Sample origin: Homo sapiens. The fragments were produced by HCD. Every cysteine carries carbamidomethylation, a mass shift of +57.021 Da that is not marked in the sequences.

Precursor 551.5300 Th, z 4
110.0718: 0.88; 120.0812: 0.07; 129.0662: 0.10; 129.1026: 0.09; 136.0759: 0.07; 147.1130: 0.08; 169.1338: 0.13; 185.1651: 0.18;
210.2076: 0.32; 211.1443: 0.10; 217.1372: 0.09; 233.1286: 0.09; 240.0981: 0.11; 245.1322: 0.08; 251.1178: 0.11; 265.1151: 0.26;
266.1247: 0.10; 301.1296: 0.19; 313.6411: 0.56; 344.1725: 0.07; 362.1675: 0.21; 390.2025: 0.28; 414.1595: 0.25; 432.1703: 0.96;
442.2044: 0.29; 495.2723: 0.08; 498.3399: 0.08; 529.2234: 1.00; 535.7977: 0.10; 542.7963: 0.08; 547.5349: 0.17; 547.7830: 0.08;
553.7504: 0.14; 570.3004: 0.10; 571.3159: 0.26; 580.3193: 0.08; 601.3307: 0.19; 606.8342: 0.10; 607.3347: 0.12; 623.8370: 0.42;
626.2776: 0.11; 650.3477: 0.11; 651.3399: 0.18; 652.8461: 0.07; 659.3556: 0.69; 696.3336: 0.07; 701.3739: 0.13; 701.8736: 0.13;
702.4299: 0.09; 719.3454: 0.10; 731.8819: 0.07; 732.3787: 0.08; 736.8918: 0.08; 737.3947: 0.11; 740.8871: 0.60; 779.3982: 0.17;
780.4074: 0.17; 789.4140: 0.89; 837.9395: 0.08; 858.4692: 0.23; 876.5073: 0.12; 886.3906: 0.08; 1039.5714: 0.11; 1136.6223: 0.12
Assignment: HYMPPPYASLTRPLHHQAS (high)
Modifications: none | Monoisotopic mass: 2202.0793 Da | Error: +5.3 ppm | Explained intensity: 58% | Neutral mass: 2202.091 Da | Order not shown by the fragments: H1-Y2, L10-H15, H16-S19
Ion assignments: y4 (442.2044); y10++ (580.3193); y11++ (623.8370); y12++ (659.3556); y13++ (740.8871); y15++ (837.9395); b2 (301.1296); b3 (432.1703); b4 (529.2234); b4++ (265.1151); b5 (626.2776); b5++ (313.6411); b6++ (362.1675); b7 (886.3906); y10-H2O++ (571.3159); y12-H2O++ (650.3477); y13-H2O++ (731.8819); y13-NH3++ (732.3787); y14-H2O++ (780.4074); b3-H2O (414.1595); PL internal (211.1443); HQ internal (266.1247); imm H (110.0718); imm Y (136.0759)